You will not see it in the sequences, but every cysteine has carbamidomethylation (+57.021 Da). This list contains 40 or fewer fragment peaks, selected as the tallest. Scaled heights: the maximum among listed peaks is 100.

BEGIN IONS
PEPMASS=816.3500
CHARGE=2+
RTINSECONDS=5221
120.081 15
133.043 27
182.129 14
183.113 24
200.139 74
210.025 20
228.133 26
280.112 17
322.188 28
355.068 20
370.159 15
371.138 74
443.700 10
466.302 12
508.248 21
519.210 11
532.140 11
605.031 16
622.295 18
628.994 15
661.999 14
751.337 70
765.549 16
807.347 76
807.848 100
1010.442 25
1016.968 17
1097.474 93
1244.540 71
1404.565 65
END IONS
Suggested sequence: QVCFSCVENGEFR
Conf.: 0.99
Modifications: only the fixed ones | Calculated monoisotopic mass: 1630.6868 Da | Mass error: -0.8 ppm | Share of listed intensity explained: 78% | Bonds covered: 8 of 12 | Protein match: Probable clathrin heavy chain 1 (chc-1, P34574) | Location: 1257-1269 | Neutral mass: 1630.685 Da
Fragment annotation: 322.19 y2, 508.25 y4, 622.30 y5, 751.34 y6, 1010.44 y8, 1097.47 y9, 1244.54 y10, 1404.57 y11, 228.13 b2, 370.16 b3-H2O, 371.14 b3-NH3, 200.14 a2, 807.35 p-H2O++, 807.85 p-NH3++, 120.08 immonium F, 133.04 immonium C(cam)

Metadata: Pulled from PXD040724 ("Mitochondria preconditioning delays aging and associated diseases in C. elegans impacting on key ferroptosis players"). Origin (species): Caenorhabditis elegans. Conditions of this sample: material: whole worms; extract: tryptic digest of worm lysate. Proteins were proteolysed with trypsin. Recorded on Q Exactive.